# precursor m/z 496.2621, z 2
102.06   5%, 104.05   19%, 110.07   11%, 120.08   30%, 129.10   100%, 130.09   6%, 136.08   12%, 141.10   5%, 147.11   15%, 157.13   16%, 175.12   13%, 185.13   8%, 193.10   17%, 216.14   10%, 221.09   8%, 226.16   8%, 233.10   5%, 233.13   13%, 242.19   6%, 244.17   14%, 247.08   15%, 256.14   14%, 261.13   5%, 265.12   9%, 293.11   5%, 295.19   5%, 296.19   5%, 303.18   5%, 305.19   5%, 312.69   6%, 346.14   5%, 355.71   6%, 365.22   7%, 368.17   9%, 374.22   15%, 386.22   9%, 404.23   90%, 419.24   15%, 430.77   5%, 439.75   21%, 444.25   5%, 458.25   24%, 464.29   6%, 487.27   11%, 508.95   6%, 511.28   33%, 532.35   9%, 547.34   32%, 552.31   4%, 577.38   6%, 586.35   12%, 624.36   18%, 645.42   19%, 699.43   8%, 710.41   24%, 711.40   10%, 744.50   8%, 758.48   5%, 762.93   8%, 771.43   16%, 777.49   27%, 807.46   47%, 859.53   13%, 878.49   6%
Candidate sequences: {"GYFLHAGAR": "confident"}
Mods: none
Molecular formula: C46H66N14O11
Share of listed intensity explained: 23%
Backbone bonds with an ion: 6 of 8
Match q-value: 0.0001
Protein's organism: Acididesulfobacillus acetoxydans
Order not fixed by the main ion series: G1-Y2, G7-A8
Fragment annotation: y1 (175.12) | y3 (303.18) | y4 (374.22) | y5 (511.28) | y5++ (256.14) | y6 (624.36) | y6++ (312.69) | y7 (771.43) | y7++ (386.22) | b2 (221.09) | b3 (368.17) | a2 (193.10) | imm. H (110.07) | imm. F (120.08) | imm. Y (136.08)
Probably mixed in: MDVLKVSAK, 2+, precursor 495.79. Ions: y1 (147.11) | b2 (247.08) | y3 (305.19) | b3 (346.14) | y5 (532.35) | y7 (744.50) | y8 (859.53)

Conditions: The sample material stems from Acididesulfobacillus acetoxydans. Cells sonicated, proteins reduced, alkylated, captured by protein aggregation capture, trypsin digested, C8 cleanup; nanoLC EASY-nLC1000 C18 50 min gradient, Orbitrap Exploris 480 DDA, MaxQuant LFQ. The peptides come from proteins digested with trypsin. Measured on Orbitrap Exploris 480 (HCD).